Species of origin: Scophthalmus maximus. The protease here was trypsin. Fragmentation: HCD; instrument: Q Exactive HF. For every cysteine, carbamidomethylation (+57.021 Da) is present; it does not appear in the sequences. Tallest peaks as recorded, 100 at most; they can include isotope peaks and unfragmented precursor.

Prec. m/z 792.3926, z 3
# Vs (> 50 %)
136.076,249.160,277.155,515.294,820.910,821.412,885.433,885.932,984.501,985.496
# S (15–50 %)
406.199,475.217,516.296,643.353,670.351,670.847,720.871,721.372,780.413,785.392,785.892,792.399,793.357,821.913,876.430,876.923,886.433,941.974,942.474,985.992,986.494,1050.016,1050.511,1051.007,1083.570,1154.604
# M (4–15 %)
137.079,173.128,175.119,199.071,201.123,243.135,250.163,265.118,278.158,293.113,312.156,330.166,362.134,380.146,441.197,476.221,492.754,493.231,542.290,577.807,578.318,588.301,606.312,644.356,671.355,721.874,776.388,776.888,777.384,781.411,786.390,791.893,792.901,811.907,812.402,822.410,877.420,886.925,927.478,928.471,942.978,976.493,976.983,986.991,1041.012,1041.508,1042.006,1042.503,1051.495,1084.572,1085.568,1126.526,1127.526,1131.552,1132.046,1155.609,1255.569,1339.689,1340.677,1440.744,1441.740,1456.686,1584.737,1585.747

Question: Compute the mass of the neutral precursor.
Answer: Result 2374.156 Da; calc: (m/z − 1.00728) × 3.

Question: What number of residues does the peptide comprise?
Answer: 22 amino acid residues.

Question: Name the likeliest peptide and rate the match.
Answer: LYESLEAETGQAVGFHQPGSVR (prob. 0.99)

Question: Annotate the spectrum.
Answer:
136.076  immonium Y
137.079  immonium Y M+1
173.128  int SL-CO
175.119  y1
201.123  int SL
243.135  int LE
249.160  a2
250.163  a2 M+1
265.118  int YE-CO
277.155  b2
278.158  b2 M+1
293.113  int YE
312.156  int ESL-H2O
330.166  int ESL
362.134  int YES-H2O
380.146  int YES
406.199  b3
475.217  b4-H2O
476.221  b4-H2O M+1
492.754  y9++
493.231  b4
515.294  y5
516.296  y5 M+1
542.290  y10++
577.807  y11++
578.318  a5
588.301  b5-H2O
606.312  b5
643.353  y6
644.356  y6 M+1
670.351  y13++
670.847  y13++ M+1
671.355  y13++ M+2
720.871  y14++
721.372  y14++ M+1
721.874  y14++ M+2
776.388  y15-H2O++
776.888  y15-H2O++ M+1
777.384  y15-H2O++ M+2
780.413  y7
781.411  y7 M+1
785.392  y15++
785.892  y15++ M+1
786.390  y15++ M+2
811.907  y16-H2O++
812.402  y16-NH3++
820.910  y16++
821.412  y16++ M+1
821.913  y16++ M+2
822.410  y16++ M+3
876.430  y17-H2O++
876.923  y17-NH3++
877.420  y17-NH3++ M+1
885.433  y17++
885.932  y17++ M+1
886.433  y17++ M+2
927.478  y8
941.974  y18++
942.474  y18++ M+1
942.978  y18++ M+2
976.493  y19-H2O++
976.983  y19-NH3++
984.501  y9
985.496  y19++
985.992  y19++ M+1
986.494  y19++ M+2
986.991  y19++ M+3
1041.012  y20-H2O++
1041.508  y20-NH3++
1042.006  y20-NH3++ M+1
1042.503  y20-NH3++ M+2
1050.016  y20++
1050.511  y20++ M+1
1051.007  y20++ M+2
1051.495  b20++
1083.570  y10
1084.572  y10 M+1
1085.568  y10 M+2
1131.552  y21++
1132.046  y21++ M+1
1154.604  y11
1155.609  y11 M+1
1339.689  y13
1440.744  y14
1441.740  y14 M+1

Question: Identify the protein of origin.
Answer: Dimethylglycine dehydrogenase, mitochondrial (DMGDH, A0A2U9B9R3), residues 120 to 141.

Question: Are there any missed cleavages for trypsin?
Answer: Count: 0.